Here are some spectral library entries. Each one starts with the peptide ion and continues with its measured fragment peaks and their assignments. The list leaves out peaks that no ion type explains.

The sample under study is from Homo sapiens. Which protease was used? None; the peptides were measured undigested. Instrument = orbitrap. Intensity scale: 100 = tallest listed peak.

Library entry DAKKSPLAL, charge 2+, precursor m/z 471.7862
70.066 <73>(imm. P)  84.081 <65>(imm. K-NH3)
86.097 <100>(imm. L/I)  88.040 <16>(a1+)
132.102 <61>(y1+)  159.077 <37>(a2+)
185.128 <9>(y2-H2O+)  187.072 <17>(b2+)
203.139 <50>(y2+)  370.719 <8>(b7++)
413.276 <5>(y4+)  443.262 <6>(b4+)
530.294 <17>(b5+)  628.406 <12>(y6+)
722.418 <6>(b7-H2O+)  740.428 <11>(b7+)
756.497 <8>(y7+)  827.538 <19>(y8+)
942.567 <52>(parent+)
Match confidence: very high

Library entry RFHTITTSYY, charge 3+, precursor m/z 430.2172
110.072 <2>(imm. H)  120.082 <2>(imm. F)
136.076 <100>(imm. Y)  182.082 <33>(y1+)
215.140 <1>(internal TI)  271.647 <3>(b4++)
369.707 <5>(b6-H2O++)  378.712 <3>(b6++)
441.237 <5>(b3+)  524.274 <4>(b4-H2O+)
542.285 <8>(b4+)  627.375 <8>(a5+)
637.359 <2>(b5-H2O+)  655.370 <13>(b5+)
756.420 <2>(b6+)  916.508 <2>(a8+)
926.485 <10>(b8-H2O+)  944.500 <3>(b8+)
1288.639 <13>(parent+)
Match confidence: very high

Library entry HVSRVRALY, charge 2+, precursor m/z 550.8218
86.097 <2>(imm. L/I)  110.072 <8>(imm. H)
136.076 <2>(imm. Y)  182.082 <1>(y1+)
209.140 <8>(a2+)  237.135 <5>(b2+)
541.818 <1>(parent-H2O++)  735.439 <2>(b6+)
789.446 <2>(b7-NH3+)  806.478 <1>(b7+)
847.480 <9>(y7-NH3+)  864.506 <2>(y7+)
891.565 <3>(a8+)  902.531 <3>(b8-NH3+)
919.559 <3>(b8+)  946.544 <4>(y8-NH3+)
1100.634 <100>(parent+)
Match confidence: very high

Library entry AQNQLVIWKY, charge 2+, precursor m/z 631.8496
101.072 <8>(imm. Q)  136.076 <33>(imm. Y)
159.092 <40>(imm. W)  172.109 <8>(a2+)
182.081 <22>(y1+)  200.103 <84>(b2+)
213.160 <8>(internal LV)  243.110 <42>(internal QN)
272.175 <7>(internal IW-CO)  293.150 <8>(y2-NH3+)
297.119 <3>(b3-NH3+)  300.171 <23>(internal IW)
310.177 <100>(y2+)  314.146 <14>(b3+)
315.182 <56>(internal WK)  326.245 <5>(internal LVI)
341.219 <4>(internal QLV)  356.195 <39>(internal NQL)
371.166 <4>(internal QNQ)  425.178 <5>(b4-NH3+)
428.266 <3>(internal IWK)  442.205 <11>(b4+)
455.261 <41>(internal NQLV)  496.256 <61>(y3+)
538.265 <4>(b5-NH3+)  555.289 <5>(b5+)
609.342 <35>(y4+)  637.336 <4>(b6-NH3+)
654.357 <11>(b6+)  708.405 <28>(y5+)
821.490 <19>(y6+)  949.556 <3>(y7+)
1063.602 <37>(y8+)
Match confidence: very high

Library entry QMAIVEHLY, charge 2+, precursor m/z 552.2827
84.045 <7>(imm. E-H2O)  86.097 <100>(imm. L/I)
101.072 <7>(a1+)  102.056 <3>(imm. E)
104.053 <4>(imm. M)  110.072 <36>(imm. H)
136.076 <16>(imm. Y)  157.134 <26>(internal AI-CO)
182.082 <11>(y1+)  185.129 <11>(internal AI)
223.156 <2>(internal HL-CO)  232.113 <7>(a2+)
242.097 <7>(b2-H2O+)  243.082 <3>(b2-NH3+)
249.099 <5>(internal EH-H2O)  251.151 <11>(internal HL)
260.108 <3>(b2+)  267.110 <11>(internal EH)
295.167 <5>(y2+)  313.132 <2>(b3-H2O+)
314.119 <7>(b3-NH3+)  331.143 <6>(b3+)
366.178 <22>(internal VEH)  380.196 <7>(internal EHL)
426.218 <4>(b4-H2O+)  427.204 <4>(b4-NH3+)
432.226 <16>(y3+)  479.262 <17>(internal IVEH)
525.287 <3>(b5-H2O+)  543.256 <2>(y4-H2O+)
561.266 <6>(y4+)  654.332 <25>(b6-H2O+)
660.334 <19>(y5+)  773.408 <3>(y6+)
791.384 <16>(b7-H2O+)  844.456 <9>(y7+)
Match confidence: very high

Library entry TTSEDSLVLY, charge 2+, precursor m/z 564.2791
84.045 <5>(imm. E-H2O)  86.097 <100>(imm. L/I)
88.040 <1>(imm. D)  102.056 <4>(imm. E)
136.076 <46>(imm. Y)  173.130 <2>(internal SL-CO)
175.108 <1>(a2+)  182.082 <52>(y1+)
185.094 <1>(b2-H2O+)  185.166 <4>(internal LV-CO)
189.088 <1>(internal TS)  201.124 <4>(internal SL)
203.104 <3>(b2+)  213.161 <3>(internal LV)
245.078 <1>(internal ED)  295.166 <19>(y2+)
316.150 <1>(internal DSL)  433.158 <3>(internal TSED)
534.199 <1>(b5+)  603.229 <2>(b6-H2O+)
621.239 <2>(b6+)  716.308 <7>(b7-H2O+)
734.318 <2>(b7+)  815.372 <2>(b8-H2O+)
833.399 <2>(b8+)
Match confidence: very high